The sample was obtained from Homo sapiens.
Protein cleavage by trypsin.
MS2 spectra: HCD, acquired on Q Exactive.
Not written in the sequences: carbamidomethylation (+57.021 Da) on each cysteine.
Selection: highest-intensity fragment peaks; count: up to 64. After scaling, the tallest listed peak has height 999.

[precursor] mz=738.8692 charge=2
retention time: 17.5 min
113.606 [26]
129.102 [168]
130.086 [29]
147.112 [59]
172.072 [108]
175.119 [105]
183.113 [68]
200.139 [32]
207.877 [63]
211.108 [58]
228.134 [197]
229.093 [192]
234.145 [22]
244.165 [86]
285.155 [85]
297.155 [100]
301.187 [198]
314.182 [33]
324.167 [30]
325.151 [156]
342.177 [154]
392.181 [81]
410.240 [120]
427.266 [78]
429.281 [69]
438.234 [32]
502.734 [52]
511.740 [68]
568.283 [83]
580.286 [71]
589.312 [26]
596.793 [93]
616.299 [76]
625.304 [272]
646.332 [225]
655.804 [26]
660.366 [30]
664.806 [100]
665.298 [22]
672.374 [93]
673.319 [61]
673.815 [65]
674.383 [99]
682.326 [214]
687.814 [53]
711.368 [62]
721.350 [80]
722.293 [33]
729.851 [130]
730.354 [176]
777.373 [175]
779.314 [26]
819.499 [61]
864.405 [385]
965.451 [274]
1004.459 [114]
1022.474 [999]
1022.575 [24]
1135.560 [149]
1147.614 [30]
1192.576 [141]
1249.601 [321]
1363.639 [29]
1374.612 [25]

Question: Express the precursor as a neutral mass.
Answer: A neutral mass of 1475.724 Da follows from (m/z − 1.00728) × 2.

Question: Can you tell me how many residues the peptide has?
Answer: Residues: 15.

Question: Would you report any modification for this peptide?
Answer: No modifications to list.

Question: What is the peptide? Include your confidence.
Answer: LNGGLGTSMGCKGPK
Estimated confidence: confident, 99%
Other possibilities: none

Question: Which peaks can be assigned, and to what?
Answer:
y10	1022.474
y8	864.405
y13	1249.601
y9	965.451
y13(2+)	625.304
y6	646.332
y14(2+)	682.326
y3	301.187
b2	228.134
int NGG	229.093
precursor-17(2+)	730.354
y7	777.373
y1-18	129.102
b4-17	325.151
b4	342.177
y11	1135.560
y12	1192.576
y10-18	1004.459
int NG	172.072
y12(2+)	596.793
y2	244.165
b3	285.155
y11(2+)	568.283
y13-18(2+)	616.299
y4	429.281
y10(2+)	511.740
y14-17(2+)	673.815
y14-18(2+)	673.319
y1	147.112
b2-17	211.108
y10-18(2+)	502.734
a4	314.182
b5-17	438.234
a2	200.139
b4-18	324.167
y14	1363.639
y1-17	130.086
y5	589.312

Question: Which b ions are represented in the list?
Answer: b2, b3 and b4.

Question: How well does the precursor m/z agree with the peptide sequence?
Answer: Calculated m/z: 738.8685; error: +0.9 ppm.

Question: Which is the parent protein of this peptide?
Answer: UTP--glucose-1-phosphate uridylyltransferase (UGP2, Q16851), residues 113 to 127.

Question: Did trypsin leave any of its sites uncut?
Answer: 1 in total, after K12.